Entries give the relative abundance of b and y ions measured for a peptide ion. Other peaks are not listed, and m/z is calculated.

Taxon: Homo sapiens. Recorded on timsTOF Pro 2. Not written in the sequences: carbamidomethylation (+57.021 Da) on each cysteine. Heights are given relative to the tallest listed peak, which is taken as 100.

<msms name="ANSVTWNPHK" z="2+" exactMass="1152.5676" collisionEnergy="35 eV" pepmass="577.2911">
<peakList>
<p mz="284.172" intensity="100" ion="y2"/>
<p mz="381.224" intensity="59" ion="y3"/>
<p mz="495.267" intensity="43" ion="y4"/>
<p mz="681.347" intensity="36" ion="y5"/>
<p mz="782.394" intensity="41" ion="y6"/>
<p mz="881.463" intensity="54" ion="y7"/>
<p mz="968.495" intensity="38" ion="y8"/>
<p mz="1007.469" intensity="40" ion="b9"/>
<p mz="1082.538" intensity="95" ion="y9"/>
</peakList>
</msms>

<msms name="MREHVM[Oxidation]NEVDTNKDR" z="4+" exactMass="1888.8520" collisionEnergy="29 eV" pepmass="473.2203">
<peakList>
<p mz="288.149" intensity="46" ion="b2"/>
<p mz="290.146" intensity="94" ion="y2"/>
<p mz="374.683" intensity="78" ion="y6²⁺"/>
<p mz="400.681" intensity="57" ion="b6²⁺"/>
<p mz="417.191" intensity="36" ion="b3"/>
<p mz="418.241" intensity="50" ion="y3"/>
<p mz="457.702" intensity="100" ion="b7²⁺"/>
<p mz="522.224" intensity="70" ion="b8²⁺"/>
<p mz="532.284" intensity="42" ion="y4"/>
<p mz="545.760" intensity="45" ion="y9²⁺"/>
<p mz="554.250" intensity="41" ion="b4"/>
<p mz="571.758" intensity="62" ion="b9²⁺"/>
<p mz="619.278" intensity="50" ion="y10²⁺"/>
<p mz="633.331" intensity="43" ion="y5"/>
<p mz="653.319" intensity="31" ion="b5"/>
<p mz="748.358" intensity="38" ion="y6"/>
<p mz="847.427" intensity="57" ion="y7"/>
<p mz="976.469" intensity="6" ion="y8"/>
<p mz="1043.440" intensity="35" ion="b8"/>
<p mz="1090.512" intensity="41" ion="y9"/>
<p mz="1142.508" intensity="41" ion="b9"/>
</peakList>
</msms>

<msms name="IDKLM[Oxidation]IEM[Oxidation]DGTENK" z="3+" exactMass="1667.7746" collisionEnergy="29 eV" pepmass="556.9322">
<peakList>
<p mz="261.156" intensity="39" ion="y2"/>
<p mz="357.213" intensity="34" ion="b3"/>
<p mz="365.712" intensity="40" ion="b6²⁺"/>
<p mz="390.198" intensity="31" ion="y3"/>
<p mz="405.669" intensity="38" ion="y7²⁺"/>
<p mz="430.233" intensity="13" ion="b7²⁺"/>
<p mz="470.190" intensity="47" ion="y8²⁺"/>
<p mz="470.297" intensity="36" ion="b4"/>
<p mz="491.246" intensity="51" ion="y4"/>
<p mz="503.751" intensity="40" ion="b8²⁺"/>
<p mz="526.732" intensity="41" ion="y9²⁺"/>
<p mz="548.267" intensity="48" ion="y5"/>
<p mz="589.775" intensity="42" ion="b10²⁺"/>
<p mz="600.250" intensity="53" ion="y10²⁺"/>
<p mz="617.333" intensity="28" ion="b5"/>
<p mz="656.792" intensity="70" ion="y11²⁺"/>
<p mz="663.294" intensity="100" ion="y6"/>
<p mz="720.839" intensity="78" ion="y12²⁺"/>
<p mz="730.417" intensity="69" ion="b6"/>
<p mz="778.353" intensity="56" ion="y13²⁺"/>
<p mz="810.330" intensity="27" ion="y7"/>
<p mz="859.459" intensity="28" ion="b7"/>
<p mz="939.372" intensity="23" ion="y8"/>
<p mz="1052.456" intensity="20" ion="y9"/>
<p mz="1199.492" intensity="27" ion="y10"/>
<p mz="1312.576" intensity="32" ion="y11"/>
</peakList>
</msms>

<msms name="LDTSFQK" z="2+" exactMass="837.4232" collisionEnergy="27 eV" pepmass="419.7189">
<peakList>
<p mz="229.118" intensity="40" ion="b2"/>
<p mz="275.171" intensity="52" ion="y2"/>
<p mz="422.240" intensity="28" ion="y3"/>
<p mz="509.272" intensity="34" ion="y4"/>
<p mz="610.320" intensity="54" ion="y5"/>
<p mz="725.346" intensity="100" ion="y6"/>
</peakList>
</msms>